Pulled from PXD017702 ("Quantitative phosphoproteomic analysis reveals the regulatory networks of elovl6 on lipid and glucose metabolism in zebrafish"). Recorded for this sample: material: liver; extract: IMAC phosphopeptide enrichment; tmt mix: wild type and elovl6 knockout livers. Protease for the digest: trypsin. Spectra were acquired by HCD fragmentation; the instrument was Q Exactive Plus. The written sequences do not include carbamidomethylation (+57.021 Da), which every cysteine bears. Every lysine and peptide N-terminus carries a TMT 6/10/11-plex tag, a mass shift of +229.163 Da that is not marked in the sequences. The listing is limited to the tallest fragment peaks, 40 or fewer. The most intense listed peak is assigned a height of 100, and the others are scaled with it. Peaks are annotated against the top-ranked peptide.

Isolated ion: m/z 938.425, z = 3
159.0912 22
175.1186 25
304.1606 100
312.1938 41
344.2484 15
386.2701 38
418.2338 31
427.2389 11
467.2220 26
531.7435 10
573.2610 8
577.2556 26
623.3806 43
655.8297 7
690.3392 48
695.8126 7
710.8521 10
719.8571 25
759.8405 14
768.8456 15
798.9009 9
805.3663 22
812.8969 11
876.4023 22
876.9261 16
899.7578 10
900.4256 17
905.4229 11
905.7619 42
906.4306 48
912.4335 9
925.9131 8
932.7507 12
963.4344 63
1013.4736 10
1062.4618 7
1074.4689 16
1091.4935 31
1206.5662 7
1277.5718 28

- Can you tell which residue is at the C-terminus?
  R = arginine.

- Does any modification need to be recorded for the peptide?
  Yes, the peptide is modified: phosphorylation on S4.

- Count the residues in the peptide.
  It contains 23 residues.

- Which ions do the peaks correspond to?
  y1 +R = 175.1186, y2 +E = 304.1606, y5 +GTD = 577.2556, y6 +L = 690.3392, y7 +D = 805.3663, y8 +A = 876.4023, y9 +S = 963.4344, y10 +Q = 1091.4935, y11 +W = 1277.5718, b1 +R = 386.2701, b6^2 = 467.2220, b7^2 +E = 531.7435, b12^2 = 768.8456, b14^2 +WQ = 925.9131, y10-NH3 = 1074.4689, b4-H3PO4 = 623.3806, b4-H3PO4^2 = 312.1938, b6-H3PO4^2 = 418.2338, b8-H2O^2 = 573.2610, b11-H3PO4^2 = 655.8297, b11-H2O^2 = 695.8126, b12-H3PO4^2 = 719.8571, b12-H2O^2 = 759.8405, b13-H3PO4^2 = 812.8969, b14-H3PO4^2 = 876.9261, b17-H3PO4^2 = 1013.4736, b21-H3PO4^2 = 1206.5662, precursor-H3PO4^3 = 905.7619, precursor-NH3^3 = 932.7507, imm W = 159.0912

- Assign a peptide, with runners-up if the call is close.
  RPAS[Phospho]PDETGSTQWQSADLGTDER (confidence 99%)

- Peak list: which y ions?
  y1, y2, y5, y6, y7, y8, y9, y10 and y11.

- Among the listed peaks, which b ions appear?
  b1, b6, b7, b12 and b14.